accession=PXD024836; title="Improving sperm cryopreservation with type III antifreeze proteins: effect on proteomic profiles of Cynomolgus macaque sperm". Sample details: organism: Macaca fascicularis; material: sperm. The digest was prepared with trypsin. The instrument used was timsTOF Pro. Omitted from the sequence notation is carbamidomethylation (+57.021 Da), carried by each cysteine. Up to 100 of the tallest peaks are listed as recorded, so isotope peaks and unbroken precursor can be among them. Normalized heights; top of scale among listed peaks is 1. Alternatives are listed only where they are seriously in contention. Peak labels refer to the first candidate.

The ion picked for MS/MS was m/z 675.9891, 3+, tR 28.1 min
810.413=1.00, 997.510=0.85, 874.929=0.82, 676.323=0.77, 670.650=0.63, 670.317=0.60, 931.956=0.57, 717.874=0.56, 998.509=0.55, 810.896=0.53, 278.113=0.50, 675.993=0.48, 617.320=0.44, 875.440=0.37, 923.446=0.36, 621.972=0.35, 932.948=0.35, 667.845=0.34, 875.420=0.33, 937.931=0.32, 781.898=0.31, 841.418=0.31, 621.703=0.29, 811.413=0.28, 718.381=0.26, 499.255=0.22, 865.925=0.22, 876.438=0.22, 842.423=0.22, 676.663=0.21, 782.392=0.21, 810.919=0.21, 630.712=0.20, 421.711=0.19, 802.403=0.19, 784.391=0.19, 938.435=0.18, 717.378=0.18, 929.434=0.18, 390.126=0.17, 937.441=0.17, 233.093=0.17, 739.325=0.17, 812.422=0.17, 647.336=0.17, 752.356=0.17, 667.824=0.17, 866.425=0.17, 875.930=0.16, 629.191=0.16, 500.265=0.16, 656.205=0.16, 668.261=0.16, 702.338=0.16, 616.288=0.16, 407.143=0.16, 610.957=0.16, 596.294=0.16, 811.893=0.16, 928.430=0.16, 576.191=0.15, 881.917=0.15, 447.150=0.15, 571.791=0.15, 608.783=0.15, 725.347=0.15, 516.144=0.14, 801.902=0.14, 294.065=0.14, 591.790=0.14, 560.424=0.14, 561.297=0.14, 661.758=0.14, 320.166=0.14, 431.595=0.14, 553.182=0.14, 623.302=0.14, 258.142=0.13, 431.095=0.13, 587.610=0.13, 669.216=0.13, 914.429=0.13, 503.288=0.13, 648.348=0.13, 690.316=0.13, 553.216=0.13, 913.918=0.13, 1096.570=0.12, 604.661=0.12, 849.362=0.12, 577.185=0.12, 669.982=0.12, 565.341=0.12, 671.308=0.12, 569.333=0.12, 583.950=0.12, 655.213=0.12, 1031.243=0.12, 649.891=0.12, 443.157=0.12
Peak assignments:
- y4, 503.29
- y6 +SG, 647.34
- y7 +H, 784.39
- y8 +G, 841.42
- y10 +GV, 997.51
- y10++, 499.26
- y11 +V, 1096.57
- y12++ +H, 617.32
- y13++ +T, 667.85
- y14++ +V, 717.38
- y15++ +E, 781.90
- y16++ +G, 810.41
- y17++ +E, 874.93
- y18++ +N, 931.96
- b2 +YN, 278.11
- b13++, 690.32
- y16-NH3++, 801.90
- y17-H2O++, 865.93
- y18-NH3++, 923.45
- b3-NH3, 390.13
- b4-NH3, 447.15
- b5-NH3, 576.19
- precursor-H2O+++, 669.98
- precursor-NH3+++, 670.32
- precursor+++, 675.99
- precursor-NH3+++ 13C, 670.65
- precursor+++ 13C, 676.32
- precursor+++ 13C2, 676.66
- y16-NH3++ 13C, 802.40
- y16++ 13C, 810.92
- y16++ 13C2, 811.41
- y8 13C, 842.42
- y17-H2O++ 13C, 866.43
- y10 13C, 998.51
Top candidate: YNEGEVTHVGVGHSGNITR
Conf.: near certain, 99%
Modified residues: none | Chemical formula: C85H132N28O30 | Calculated monoisotopic mass: 2024.9664 Da | Error: -10.3 ppm | Explained intensity: 50% | Order not shown by the fragments: G10-V11, S14-G15, N16-R19